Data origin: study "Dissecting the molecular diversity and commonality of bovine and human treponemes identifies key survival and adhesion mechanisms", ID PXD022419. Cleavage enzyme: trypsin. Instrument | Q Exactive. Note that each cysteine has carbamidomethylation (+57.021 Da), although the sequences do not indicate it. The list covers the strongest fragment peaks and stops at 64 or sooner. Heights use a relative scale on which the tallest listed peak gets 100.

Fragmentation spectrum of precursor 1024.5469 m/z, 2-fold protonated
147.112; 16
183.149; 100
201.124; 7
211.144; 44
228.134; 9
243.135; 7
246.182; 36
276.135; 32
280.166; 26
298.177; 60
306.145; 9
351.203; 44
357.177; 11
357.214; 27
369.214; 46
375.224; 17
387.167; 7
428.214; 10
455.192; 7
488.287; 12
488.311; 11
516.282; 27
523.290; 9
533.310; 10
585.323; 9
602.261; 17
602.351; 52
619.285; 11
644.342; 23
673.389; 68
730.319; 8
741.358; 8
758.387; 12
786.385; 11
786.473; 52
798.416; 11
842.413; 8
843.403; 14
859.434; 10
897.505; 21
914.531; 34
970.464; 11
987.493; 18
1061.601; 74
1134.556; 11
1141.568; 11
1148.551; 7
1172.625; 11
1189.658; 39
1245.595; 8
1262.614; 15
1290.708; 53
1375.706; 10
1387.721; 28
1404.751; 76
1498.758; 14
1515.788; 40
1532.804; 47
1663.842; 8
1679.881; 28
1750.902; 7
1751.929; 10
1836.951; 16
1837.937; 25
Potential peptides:
  PISAFQNTQFQLANLEVK (near certain, 99%)
Molecular formula: C93H146N24O28
Theoretical neutral mass: 2047.0738 Da
Error: +2.6 ppm
Share of listed intensity explained: 89%
Cleavages seen: 16 of 17
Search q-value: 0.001
Source protein: Cyclohex-1-ene-1-carbonyl-CoA dehydrogenase (bcd, A0A0B7GY05)
Measured neutral mass: 2047.079 Da
Order not shown by the fragments: P1-I2
Peak labels: 183.149 a2+, 1404.751 y12+, 1061.601 y9+, 673.389 y6+, 298.177 b3+, 1290.708 y11+, 786.473 y7+, 602.351 y5+, 1532.804 y13+, 369.214 b4+, 351.203 b4-H2O+, 211.144 b2+, 1515.788 y13-NH3+, 1189.658 y10+, 246.182 y2+, 914.531 y8+, 276.135 int. FQ, 1679.881 y14+, 1387.721 y12-NH3+, 516.282 b5+, 357.214 y3-H2O+, 280.166 b3-H2O+, 1837.937 y16+, 644.342 b6+, 897.505 y8-NH3+, 987.493 b9+, 375.224 y3+, 147.112 y1+, 1262.614 b11+, 488.287 a5+, 758.387 b7+, 970.464 b9-NH3+, 1172.625 y10-NH3+, 1134.556 b10+, 357.177 int. NLE, 488.311 y4+, 428.214 int. ANLE, 859.434 b8+, 1375.706 b12+, 228.134 int. NL, 585.323 y5-NH3+, 306.145 int. SAF, 1245.595 b11-NH3+, 741.358 b7-NH3+, 842.413 b8-NH3+, 243.135 int. LE, 201.124 int. IS, 1750.902 y15+